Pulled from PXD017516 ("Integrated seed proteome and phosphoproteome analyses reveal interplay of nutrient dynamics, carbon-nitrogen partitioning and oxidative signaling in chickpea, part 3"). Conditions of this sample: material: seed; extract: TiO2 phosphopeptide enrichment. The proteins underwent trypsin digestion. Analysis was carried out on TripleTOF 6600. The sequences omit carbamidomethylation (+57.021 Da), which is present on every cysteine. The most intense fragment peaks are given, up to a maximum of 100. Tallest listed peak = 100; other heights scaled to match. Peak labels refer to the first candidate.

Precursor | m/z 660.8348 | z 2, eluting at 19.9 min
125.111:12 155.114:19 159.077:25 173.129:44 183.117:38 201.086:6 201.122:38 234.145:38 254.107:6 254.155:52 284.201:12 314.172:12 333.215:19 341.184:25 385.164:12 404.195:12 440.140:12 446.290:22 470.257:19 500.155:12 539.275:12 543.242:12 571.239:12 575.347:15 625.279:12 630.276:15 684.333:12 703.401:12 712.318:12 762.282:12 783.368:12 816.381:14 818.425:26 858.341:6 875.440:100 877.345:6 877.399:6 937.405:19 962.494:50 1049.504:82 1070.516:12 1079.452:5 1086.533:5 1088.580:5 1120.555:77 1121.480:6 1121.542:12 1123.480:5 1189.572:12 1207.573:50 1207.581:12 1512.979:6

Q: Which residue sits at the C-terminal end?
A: Lysine (K).

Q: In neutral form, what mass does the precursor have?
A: A neutral mass of 1319.655 Da follows from (m/z − 1.00728) × 2.

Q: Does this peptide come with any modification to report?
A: Negative.

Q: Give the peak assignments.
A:
| m/z | ion |
|---|---|
| 234.145 | y_2 +SK |
| 333.215 | y_3 +V |
| 446.290 | y_4 +L |
| 575.347 | y_5 +E |
| 703.401 | y_6 +Q |
| 818.425 | y_7 +D |
| 875.440 | y_8 +G |
| 962.494 | y_9 +S |
| 1049.504 | y_10 +S |
| 1120.555 | y_11 +A |
| 1207.581 | y_12 +S |
| 201.122 | b_2 +LS |
| 1189.572 | y_12-H2O |
| 254.155 | b_3-H2O |
| 341.184 | b_4-H2O |
| 858.341 | b_9-NH3 |
| 1070.516 | b_11-NH3 |
| 173.129 | a_2 |
| 159.077 | int SA |

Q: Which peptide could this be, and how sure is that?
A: LSASSGDQELVSK 0.99

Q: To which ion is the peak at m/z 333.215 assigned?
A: m/z 333.215 is identified as y_3, representing the last 3 residues (VSK), charge 1+.